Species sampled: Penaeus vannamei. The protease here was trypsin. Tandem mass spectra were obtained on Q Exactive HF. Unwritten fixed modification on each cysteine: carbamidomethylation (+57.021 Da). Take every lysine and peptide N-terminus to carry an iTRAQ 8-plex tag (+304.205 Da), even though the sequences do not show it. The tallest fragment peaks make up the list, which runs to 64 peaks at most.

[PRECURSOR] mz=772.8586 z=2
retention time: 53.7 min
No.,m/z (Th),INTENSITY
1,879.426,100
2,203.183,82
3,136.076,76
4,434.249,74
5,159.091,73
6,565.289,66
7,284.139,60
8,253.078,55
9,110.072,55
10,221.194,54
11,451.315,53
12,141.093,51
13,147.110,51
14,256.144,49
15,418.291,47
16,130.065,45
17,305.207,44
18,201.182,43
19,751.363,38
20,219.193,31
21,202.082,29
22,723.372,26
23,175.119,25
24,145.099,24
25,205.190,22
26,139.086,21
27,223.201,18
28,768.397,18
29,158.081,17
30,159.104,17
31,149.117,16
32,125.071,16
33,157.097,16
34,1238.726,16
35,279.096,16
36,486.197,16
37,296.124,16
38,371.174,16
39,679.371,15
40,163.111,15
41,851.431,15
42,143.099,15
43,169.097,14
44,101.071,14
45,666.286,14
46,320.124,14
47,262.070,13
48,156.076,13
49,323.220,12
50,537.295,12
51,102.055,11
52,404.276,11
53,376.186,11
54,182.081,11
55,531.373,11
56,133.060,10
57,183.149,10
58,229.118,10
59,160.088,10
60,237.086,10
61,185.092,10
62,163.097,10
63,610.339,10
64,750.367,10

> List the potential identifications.
EMWQPWSNY
Probability correct: 99%

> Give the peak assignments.
182.081,y1
296.124,y2
666.286,y5
434.249,b1
565.289,b2
751.363,b3
879.426,b4
279.096,y2-NH3
537.295,a2
723.372,a3
851.431,a4
101.071,immonium Q
102.055,immonium E
136.076,immonium Y
159.091,immonium W

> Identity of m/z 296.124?
Assignment for m/z 296.124: y2, i.e. the last 2 residues (NY), charge 1+.

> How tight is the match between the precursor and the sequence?
Taking 772.8609 as the calculated m/z, the error equals -3.0 ppm.

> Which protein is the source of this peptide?
Glucosylceramidase (C7M84_016509, A0A423SN09), residues 549 to 557.

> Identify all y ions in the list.
y1, y2 and y5.